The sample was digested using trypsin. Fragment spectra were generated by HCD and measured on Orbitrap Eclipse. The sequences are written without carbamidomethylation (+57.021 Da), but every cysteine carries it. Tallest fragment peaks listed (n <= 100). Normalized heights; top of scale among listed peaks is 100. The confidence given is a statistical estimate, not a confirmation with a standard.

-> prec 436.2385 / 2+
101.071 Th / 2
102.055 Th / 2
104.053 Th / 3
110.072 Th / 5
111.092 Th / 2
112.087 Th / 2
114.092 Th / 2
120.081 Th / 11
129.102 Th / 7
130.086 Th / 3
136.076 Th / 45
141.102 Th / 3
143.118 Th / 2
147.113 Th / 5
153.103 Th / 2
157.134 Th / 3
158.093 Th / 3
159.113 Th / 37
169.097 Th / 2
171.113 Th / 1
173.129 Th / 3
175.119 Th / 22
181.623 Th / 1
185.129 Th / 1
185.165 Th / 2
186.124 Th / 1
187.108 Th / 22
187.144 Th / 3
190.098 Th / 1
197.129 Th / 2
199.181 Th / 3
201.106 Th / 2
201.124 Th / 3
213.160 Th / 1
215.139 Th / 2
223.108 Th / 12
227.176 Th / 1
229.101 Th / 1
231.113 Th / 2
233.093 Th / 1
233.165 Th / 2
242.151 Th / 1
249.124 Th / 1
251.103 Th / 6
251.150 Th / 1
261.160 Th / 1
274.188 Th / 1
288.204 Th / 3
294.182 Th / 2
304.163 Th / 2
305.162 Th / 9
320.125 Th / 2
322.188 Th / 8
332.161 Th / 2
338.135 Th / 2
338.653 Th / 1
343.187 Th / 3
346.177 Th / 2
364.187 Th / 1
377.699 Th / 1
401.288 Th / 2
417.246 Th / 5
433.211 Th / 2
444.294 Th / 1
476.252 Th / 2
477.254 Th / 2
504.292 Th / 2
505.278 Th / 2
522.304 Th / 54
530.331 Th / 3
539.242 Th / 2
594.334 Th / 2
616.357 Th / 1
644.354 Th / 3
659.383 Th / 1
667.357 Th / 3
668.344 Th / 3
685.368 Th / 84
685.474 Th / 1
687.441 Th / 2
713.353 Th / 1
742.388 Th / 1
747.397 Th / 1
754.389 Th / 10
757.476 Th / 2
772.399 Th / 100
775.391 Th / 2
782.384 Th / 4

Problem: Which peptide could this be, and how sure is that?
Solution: VSYSLFR
P(correct): 99%

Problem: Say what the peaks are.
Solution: immonium R-NH3 (112.09) | immonium F (120.08) | immonium Y (136.08) | y(1)-NH3+ (158.09) | a(2)+ (159.11) | b(2)-H2O+ (169.10) | internal SL-CO (173.13) | y(1)+ (175.12) | b(2)+ (187.11) | internal SL (201.12) | internal SY-CO (223.11) | internal SY-H2O (233.09) | internal LF-CO (233.17) | internal SY (251.10) | internal LF (261.16) | y(2)-NH3+ (305.16) | internal SYS-H2O (320.13) | y(2)+ (322.19) | b(3)-H2O+ (332.16) | internal SYS (338.14) | y(5)++ (343.19) | internal YSL-H2O (346.18) | internal YSL (364.19) | y(6)-H2O++ (377.70) | y(4)-H2O+ (504.29) | y(4)-NH3+ (505.28) | y(4)+ (522.30) | y(5)-H2O+ (667.36) | y(5)-NH3+ (668.34) | y(5)+ (685.37) | y(6)-H2O+ (754.39) | y(6)+ (772.40)
Probably co-isolated: TFRPAAMLIER (3+, m/z 435.58): b(2)+ (249.12) | y(2)+ (304.16) | y(3)+ (417.25) | y(4)+ (530.33) | b(6)+ (644.35) | b(7)+ (775.39)